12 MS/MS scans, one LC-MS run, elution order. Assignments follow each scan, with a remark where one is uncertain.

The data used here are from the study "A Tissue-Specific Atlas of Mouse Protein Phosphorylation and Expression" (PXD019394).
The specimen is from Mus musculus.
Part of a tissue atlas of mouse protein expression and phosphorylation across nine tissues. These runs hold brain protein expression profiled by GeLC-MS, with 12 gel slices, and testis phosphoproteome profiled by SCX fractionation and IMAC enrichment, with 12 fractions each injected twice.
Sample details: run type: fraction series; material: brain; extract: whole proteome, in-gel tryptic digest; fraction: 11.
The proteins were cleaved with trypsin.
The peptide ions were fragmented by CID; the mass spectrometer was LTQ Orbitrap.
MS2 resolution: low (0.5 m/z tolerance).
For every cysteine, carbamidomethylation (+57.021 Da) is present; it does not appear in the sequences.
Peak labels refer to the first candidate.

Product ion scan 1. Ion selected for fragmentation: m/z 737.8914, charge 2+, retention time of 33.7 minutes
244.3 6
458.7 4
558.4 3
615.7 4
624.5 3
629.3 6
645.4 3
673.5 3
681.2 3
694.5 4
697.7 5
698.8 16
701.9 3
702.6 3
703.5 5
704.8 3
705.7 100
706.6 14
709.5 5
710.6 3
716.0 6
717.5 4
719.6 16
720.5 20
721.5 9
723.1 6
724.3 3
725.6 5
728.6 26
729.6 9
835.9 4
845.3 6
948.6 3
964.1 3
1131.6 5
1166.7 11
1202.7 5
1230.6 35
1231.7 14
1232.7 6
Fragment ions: 244.3 y2; 558.4 y5; 629.3 y6; 645.4 b5; 845.3 b7; 1131.6 b10; 1230.6 b11; 1202.7 a11; 728.6 prec-H2O++; 1231.7 b11 M+1
Sequences that fit:
- IRDM(+15.99)IAEASQVPK selected as M+1, 99%
Matched intensity: 28%
Protein's organism: Mus musculus

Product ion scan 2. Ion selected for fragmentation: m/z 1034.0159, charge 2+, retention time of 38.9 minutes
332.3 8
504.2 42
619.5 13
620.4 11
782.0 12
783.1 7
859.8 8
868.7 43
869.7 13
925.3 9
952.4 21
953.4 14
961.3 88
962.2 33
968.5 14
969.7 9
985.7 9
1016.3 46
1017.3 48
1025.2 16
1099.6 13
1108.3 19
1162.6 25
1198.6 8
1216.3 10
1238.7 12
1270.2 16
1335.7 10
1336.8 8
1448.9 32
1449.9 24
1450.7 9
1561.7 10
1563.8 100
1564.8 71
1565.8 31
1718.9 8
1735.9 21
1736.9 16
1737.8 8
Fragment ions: 504.2 y5; 619.5 y6; 985.7 y9; 1099.6 y10; 1198.6 y11; 1561.7 y14; 925.3 y17++; 968.5 b9; 1238.7 b11; 1448.9 b13; 1563.8 b14; 961.3 b18++; 868.7 y16++ or b16++; 1335.7 y12 or b12; 1735.9 y16 or b16; 1025.2 prec-H2O++; 969.7 b9 M+1; 1449.9 b13 M+1; 1564.8 b14 M+1
Sequences that fit:
- AFLSSPEHVNRPIN(+0.98)GN(+0.98)GKQ, 95%
Matched intensity: 60%

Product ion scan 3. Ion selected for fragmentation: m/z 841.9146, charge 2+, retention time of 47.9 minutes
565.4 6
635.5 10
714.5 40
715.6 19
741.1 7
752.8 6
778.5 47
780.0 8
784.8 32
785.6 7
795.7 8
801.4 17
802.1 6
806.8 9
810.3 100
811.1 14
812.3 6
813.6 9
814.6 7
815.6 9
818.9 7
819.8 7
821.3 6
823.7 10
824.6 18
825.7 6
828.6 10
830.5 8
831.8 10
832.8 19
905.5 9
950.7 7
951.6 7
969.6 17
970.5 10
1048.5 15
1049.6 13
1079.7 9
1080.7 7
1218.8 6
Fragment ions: 714.5 y6; 813.6 y7; 950.7 y8; 1079.7 y9; 784.8 y13++; 969.6 b8; 795.7 y7-H2O; 951.6 b8-H2O; 1048.5 b9-H2O; 832.8 prec-H2O++; 715.6 y6 M+1; 970.5 b8 M+1; 1080.7 y9 M+1
Sequences that fit:
- N(+0.98)M(+15.99)QNVEHVPLTLDR, 30%
- NM(+15.99)QN(+0.98)VEHVPLTLDR, 20%
- NM(+15.99)Q(+0.98)NVEHVPLTLDR, 10%
The fragments leave the site open.

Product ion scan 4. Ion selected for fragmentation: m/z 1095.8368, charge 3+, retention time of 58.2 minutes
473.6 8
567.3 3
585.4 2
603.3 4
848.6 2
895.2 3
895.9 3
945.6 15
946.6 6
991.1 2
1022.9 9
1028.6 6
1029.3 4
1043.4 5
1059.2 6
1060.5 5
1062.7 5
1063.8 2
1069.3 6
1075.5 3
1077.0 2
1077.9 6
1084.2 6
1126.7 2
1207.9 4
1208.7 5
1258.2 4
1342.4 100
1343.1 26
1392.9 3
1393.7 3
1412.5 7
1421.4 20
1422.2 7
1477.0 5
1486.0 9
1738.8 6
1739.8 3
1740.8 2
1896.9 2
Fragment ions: no ion series assigned
Sequences that fit: no peptide assigned

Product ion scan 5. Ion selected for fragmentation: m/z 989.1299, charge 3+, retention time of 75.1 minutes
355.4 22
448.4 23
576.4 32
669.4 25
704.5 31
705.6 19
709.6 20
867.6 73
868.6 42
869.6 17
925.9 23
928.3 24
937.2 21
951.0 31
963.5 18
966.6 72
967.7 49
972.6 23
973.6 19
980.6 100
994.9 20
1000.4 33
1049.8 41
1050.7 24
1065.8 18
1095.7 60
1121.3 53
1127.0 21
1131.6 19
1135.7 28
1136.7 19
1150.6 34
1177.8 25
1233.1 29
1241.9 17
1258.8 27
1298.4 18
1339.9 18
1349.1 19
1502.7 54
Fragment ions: 448.4 y3; 576.4 y4; 704.5 y5; 867.6 y6; 966.6 y7; 1065.8 y8; 355.4 b3; 972.6 b8; 1135.7 b9; 951.0 b16++; 1000.4 b17++; 1049.8 b18++; 1131.6 b19++; 1339.9 b22++; 868.6 y6 M+1; 967.7 y7 M+1; 1136.7 b9 M+1
Sequences that fit:
- QLIIEDPYYGN(+0.98)DSDFEVVYQQCLR, 30%
- QLIIEDPYYGNDSDFEVVYQQCLR selected as M+1, 30%
- Q(+0.98)LIIEDPYYGNDSDFEVVYQQCLR, 20%

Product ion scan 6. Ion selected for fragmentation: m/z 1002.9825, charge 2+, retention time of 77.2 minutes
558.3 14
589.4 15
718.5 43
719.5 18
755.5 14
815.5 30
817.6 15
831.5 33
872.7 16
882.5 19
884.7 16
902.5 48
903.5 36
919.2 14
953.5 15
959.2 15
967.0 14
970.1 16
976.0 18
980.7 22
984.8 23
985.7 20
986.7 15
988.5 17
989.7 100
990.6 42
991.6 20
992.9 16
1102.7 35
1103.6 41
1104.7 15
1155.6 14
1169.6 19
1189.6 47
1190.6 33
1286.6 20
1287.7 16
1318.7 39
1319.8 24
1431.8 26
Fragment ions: 589.4 y5; 718.5 y6; 831.5 y7; 989.7 y9; 1102.7 y10; 1189.6 y11; 1318.7 y12; 1431.8 y13; 967.0 y17++; 815.5 b7; 1286.6 b12; 1155.6 b11-H2O; 902.5 y8 or b8; 719.5 y6 M+1; 990.6 y9 M+1; 1190.6 y11 M+1; 1287.7 b12 M+1; 1319.8 y12 M+1
Sequences that fit:
- AEDQELESLSAIEAELEK selected as M+1, 90%
Matched intensity: 59%
Protein's organism: Mus musculus

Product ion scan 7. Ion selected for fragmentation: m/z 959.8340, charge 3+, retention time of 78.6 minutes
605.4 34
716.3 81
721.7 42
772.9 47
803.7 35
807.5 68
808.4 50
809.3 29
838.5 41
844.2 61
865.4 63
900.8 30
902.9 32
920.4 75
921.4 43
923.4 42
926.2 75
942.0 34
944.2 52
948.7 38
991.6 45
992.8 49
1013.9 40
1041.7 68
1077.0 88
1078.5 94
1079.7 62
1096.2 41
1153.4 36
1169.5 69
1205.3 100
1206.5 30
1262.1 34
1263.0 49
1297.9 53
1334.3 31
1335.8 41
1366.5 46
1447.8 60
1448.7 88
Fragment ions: no ion series assigned
Sequences that fit: no confident match

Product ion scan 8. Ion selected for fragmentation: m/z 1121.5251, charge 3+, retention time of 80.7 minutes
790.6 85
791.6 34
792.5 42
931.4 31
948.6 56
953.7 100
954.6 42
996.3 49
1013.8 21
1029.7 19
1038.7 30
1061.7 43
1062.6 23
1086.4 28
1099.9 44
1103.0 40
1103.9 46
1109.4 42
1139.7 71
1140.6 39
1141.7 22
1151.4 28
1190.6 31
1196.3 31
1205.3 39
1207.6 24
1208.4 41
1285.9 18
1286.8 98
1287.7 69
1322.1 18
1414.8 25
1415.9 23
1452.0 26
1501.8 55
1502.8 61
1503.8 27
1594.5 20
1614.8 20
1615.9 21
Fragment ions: 790.6 y7; 953.7 y8; 1139.7 y9; 1286.8 y10; 1414.8 y11; 1501.8 y12; 1614.8 y13; 1208.4 y19++; 792.5 b7; 948.6 b9; 1061.7 b10; 1190.6 b11; 1502.8 b25++; 1013.8 y16-H2O++; 791.6 y7 M+1; 954.6 y8 M+1; 1062.6 b10 M+1; 1140.6 y9 M+1; 1287.7 y10 M+1; 1415.9 y11 M+1; 1615.9 y13 M+1
Sequences that fit:
- GDDKYNVGVIEEN(+0.98)WQLSQFWYSQDTALR, 50%
- GDDKYNVGVIEENWQ(+0.98)LSQFWYSQDTALR, 20%
- GDDKYNVGVIEENWQLSQFWYSQDTALR selected as M+1, 20%
- GDDKYN(+0.98)VGVIEENWQLSQFWYSQDTALR, 5%
Protein's organism: Mus musculus

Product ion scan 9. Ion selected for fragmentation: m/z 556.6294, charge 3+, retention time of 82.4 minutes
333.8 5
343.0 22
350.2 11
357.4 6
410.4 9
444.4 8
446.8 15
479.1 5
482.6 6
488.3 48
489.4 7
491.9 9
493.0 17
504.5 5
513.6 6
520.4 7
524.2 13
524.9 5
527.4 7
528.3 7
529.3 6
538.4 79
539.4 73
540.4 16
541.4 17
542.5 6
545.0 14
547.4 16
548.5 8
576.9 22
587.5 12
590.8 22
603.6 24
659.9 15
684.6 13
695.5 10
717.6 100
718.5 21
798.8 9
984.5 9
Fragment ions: 488.3 y4; 587.5 y5; 684.6 y6; 343.0 y6++; 504.5 y8++; 603.6 y10++; 659.9 y11++; 717.6 y12++; 350.2 b3; 984.5 b8; 493.0 b8++; 541.4 b9++; 590.8 b10++; 545.0 y9-H2O++; 489.4 y4 M+1
Sequences that fit:
- AYDLVVDWPVTLVR + a sodium ion in place of a proton (+21.982 Da) (site open), 90%
Protein's organism: Mus musculus

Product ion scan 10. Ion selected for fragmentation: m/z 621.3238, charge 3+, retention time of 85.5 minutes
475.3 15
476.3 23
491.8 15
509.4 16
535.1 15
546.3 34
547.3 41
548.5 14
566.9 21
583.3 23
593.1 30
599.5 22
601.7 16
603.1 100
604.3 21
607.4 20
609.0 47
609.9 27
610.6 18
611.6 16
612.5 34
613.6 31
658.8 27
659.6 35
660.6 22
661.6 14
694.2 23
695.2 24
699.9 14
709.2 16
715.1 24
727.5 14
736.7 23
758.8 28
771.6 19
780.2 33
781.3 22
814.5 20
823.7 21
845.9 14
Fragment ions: no ion series assigned
Sequences that fit: not identified

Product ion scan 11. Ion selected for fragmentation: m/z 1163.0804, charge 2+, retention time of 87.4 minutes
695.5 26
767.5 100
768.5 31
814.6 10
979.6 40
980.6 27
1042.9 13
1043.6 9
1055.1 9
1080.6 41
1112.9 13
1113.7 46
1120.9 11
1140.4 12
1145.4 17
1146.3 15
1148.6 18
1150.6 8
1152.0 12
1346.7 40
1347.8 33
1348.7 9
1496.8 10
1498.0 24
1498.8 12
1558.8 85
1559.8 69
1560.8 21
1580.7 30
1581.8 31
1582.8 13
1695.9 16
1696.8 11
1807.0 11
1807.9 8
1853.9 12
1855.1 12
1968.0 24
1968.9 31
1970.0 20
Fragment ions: 1346.7 y11; 1558.8 y13; 1695.9 y14; 1042.9 y17++; 767.5 b7; 979.6 b9; 1853.9 b16; 1968.0 b17; 1807.0 y15-NH3; 768.5 b7 M+1; 980.6 b9 M+1; 1347.8 y11 M+1; 1559.8 y13 M+1; 1696.8 y14 M+1; 1807.9 y15-NH3 M+1; 1855.1 b16 M+1; 1968.9 b17 M+1
Sequences that fit:
- GLAFIQDPDGYWIEILNPNK + a sodium ion in place of a proton (+21.982 Da) (site open), 40%

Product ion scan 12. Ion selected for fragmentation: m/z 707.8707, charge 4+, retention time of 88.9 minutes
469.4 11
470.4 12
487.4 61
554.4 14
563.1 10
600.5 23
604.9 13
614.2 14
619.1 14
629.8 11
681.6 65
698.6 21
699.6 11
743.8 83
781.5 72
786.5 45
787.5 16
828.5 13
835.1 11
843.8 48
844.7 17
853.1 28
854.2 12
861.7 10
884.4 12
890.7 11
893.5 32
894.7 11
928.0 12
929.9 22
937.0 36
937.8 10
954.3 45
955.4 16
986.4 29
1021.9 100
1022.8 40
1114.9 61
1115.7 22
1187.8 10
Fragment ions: 487.4 y4; 600.5 y5; 786.5 y6; 604.9 y10++; 843.8 y14++; 893.5 y15++; 937.0 y16++; 629.8 b12++; 861.7 b16++; 1021.9 b19++; 469.4 y4-H2O; 470.4 y4-NH3; 835.1 y14-H2O++; 563.1 y14+++ or b11-H2O++; 787.5 y6 M+1
Sequences that fit:
- KLGCEVLGVSVDSQ(+0.98)FTHLAWINTPR, 75%